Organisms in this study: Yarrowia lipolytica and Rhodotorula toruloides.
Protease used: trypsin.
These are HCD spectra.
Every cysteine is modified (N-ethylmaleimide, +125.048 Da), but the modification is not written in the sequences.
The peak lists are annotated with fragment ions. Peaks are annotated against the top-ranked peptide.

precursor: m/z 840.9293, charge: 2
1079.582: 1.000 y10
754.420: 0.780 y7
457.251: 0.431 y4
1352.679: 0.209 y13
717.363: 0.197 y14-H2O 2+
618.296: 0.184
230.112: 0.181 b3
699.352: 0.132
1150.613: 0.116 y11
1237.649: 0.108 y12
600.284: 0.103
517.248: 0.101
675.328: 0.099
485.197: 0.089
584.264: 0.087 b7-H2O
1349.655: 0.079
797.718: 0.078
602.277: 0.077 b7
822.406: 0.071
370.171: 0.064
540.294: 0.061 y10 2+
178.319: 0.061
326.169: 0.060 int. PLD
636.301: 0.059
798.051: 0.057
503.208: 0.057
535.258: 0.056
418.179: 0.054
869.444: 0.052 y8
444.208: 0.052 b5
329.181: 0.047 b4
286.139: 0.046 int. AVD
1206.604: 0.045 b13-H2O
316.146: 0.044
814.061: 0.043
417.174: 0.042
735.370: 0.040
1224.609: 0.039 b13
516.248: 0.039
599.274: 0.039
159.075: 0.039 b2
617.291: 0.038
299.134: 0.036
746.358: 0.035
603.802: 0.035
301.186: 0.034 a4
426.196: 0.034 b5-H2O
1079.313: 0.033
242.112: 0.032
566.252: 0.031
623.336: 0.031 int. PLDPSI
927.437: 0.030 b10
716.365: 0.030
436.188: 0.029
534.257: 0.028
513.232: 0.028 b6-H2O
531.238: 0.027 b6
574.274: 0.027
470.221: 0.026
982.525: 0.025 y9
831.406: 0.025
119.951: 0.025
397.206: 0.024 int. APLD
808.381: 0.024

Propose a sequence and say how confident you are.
{"SAAVDSAPLDPSIPANR": "almost certain"}

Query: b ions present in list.
b2, b3, b4, b5, b6, b7, b10 and b13.

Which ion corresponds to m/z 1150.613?
m/z 1150.613 corresponds to y11, i.e. the last 11 residues (APLDPSIPANR), charge 1+.